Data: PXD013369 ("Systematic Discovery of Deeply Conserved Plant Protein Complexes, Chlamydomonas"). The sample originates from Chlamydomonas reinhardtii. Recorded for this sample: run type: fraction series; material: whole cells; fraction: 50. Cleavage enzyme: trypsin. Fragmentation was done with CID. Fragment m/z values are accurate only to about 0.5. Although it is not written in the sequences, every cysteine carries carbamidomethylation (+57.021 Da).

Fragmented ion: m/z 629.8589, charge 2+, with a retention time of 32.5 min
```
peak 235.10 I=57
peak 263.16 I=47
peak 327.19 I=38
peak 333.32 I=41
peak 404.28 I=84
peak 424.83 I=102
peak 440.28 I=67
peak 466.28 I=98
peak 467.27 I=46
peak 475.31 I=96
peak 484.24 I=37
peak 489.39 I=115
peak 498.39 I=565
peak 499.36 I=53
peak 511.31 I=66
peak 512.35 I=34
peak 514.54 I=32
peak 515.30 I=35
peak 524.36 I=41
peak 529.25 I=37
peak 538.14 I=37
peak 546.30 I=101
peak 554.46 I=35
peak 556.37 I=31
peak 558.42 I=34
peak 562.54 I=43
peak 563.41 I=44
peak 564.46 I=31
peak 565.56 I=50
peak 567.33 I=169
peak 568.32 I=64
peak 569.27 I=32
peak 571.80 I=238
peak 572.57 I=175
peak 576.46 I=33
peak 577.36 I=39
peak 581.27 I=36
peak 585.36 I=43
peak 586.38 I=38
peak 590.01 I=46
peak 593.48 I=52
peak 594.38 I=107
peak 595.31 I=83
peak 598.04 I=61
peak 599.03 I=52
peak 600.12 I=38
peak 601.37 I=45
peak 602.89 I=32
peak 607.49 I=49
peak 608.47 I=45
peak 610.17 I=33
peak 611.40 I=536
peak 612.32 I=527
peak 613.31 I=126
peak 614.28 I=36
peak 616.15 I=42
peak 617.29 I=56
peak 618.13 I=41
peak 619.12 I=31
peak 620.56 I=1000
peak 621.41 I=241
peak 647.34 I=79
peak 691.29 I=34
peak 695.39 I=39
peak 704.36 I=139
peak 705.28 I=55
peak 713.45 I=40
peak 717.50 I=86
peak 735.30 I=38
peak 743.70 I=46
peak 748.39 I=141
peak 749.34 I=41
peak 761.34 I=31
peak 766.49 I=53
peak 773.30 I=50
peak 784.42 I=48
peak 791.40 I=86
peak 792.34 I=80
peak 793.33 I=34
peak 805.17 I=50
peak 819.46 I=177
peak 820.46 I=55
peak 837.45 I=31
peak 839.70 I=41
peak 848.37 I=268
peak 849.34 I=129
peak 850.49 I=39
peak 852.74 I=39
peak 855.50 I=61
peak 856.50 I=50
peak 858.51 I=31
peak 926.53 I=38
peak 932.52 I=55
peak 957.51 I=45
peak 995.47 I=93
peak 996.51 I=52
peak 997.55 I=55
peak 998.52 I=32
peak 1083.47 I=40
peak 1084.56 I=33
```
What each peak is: 333.32 = y3, 404.28 = y4, 475.31 = y5, 546.30 = y6, 647.34 = y7, 748.39 = y8, 819.46 = y9, 932.52 = y10, 327.19 = b4, 440.28 = b5, 511.31 = b6, 713.45 = b8, 784.42 = b9, 855.50 = b10, 926.53 = b11, 997.55 = b12, 594.38 = b7-H2O, 695.39 = b8-H2O, 766.49 = b9-H2O, 837.45 = b10-H2O, 620.56 = p-H2O(2+), 749.34 = y8 M+1, 820.46 = y9 M+1, 998.52 = b12 M+1
Peptide call: LAAALATTAAAASR - 0.99
Mods: none
Molecular formula: C53H95N17O18
Precursor error: -0.7 ppm
Cleavages seen: 9 of 13
Protein match: Uncharacterized protein (CHLRE_16g656950v5, A0A2K3CT91)
Residues: 2597-2610
Taxon: Chlamydomonas reinhardtii
Neutral mass: 1257.703 Da
Residues whose order the peaks leave open: L1-A4, S13-R14